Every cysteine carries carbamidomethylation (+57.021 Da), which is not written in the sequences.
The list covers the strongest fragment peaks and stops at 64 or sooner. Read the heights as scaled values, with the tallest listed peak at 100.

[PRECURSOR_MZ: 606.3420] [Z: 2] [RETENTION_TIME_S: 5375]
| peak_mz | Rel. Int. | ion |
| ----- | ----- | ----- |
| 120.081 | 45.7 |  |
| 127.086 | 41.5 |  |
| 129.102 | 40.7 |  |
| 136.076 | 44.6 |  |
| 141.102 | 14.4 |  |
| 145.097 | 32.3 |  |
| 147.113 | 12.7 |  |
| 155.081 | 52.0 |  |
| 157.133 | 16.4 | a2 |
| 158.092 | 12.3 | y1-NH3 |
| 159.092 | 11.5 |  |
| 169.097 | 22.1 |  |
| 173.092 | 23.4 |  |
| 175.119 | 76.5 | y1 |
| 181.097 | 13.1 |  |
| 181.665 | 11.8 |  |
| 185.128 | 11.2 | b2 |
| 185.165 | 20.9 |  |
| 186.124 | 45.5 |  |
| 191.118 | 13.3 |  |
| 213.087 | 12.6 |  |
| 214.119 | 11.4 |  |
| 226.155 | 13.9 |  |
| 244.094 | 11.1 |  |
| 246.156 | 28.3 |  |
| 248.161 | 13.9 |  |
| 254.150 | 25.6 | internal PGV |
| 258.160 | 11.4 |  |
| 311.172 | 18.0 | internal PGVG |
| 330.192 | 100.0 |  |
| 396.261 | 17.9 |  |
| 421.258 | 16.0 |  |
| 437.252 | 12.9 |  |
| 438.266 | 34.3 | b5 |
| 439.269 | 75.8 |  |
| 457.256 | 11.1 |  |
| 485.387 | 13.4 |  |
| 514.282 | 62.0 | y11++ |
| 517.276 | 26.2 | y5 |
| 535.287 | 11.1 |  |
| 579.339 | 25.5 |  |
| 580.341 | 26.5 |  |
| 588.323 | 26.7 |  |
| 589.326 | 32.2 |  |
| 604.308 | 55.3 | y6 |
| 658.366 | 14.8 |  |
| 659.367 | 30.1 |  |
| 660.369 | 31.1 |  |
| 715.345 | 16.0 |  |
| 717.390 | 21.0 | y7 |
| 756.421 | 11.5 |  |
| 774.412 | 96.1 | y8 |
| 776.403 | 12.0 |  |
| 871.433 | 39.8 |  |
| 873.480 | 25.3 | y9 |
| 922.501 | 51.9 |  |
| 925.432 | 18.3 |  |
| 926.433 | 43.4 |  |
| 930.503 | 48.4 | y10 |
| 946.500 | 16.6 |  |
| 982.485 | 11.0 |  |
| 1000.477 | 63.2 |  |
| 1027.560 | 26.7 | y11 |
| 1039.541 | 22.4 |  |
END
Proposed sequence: LAPGVGLSGAVDR (confidence 0.99)
Mods: none; Theoretical neutral mass: 1210.6670 Da; Error: +2.0 ppm; Backbone bonds with an ion: 8 of 12; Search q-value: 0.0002; From protein: Probable glycerophosphodiester phosphodiesterase 2 (glpQ2, O07244); Position in protein: 69-81; Taxon: Mycobacterium tuberculosis; Measured neutral mass: 1210.669 Da; Residues the ladder does not order: L1-A2, G9-D12
Probable second peptide in the scan: NVEGVYDVYR [z=2] - b2 = 214.119, y3 = 437.252, y5 = 715.345, y7 = 871.433, y8 = 1000.477

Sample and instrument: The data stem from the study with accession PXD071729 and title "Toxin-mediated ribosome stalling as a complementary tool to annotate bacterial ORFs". Sample: Mycobacterium tuberculosis H37Rv. Digestion of the proteins employed trypsin. The mass spectrometer used for acquisition was Orbitrap Eclipse.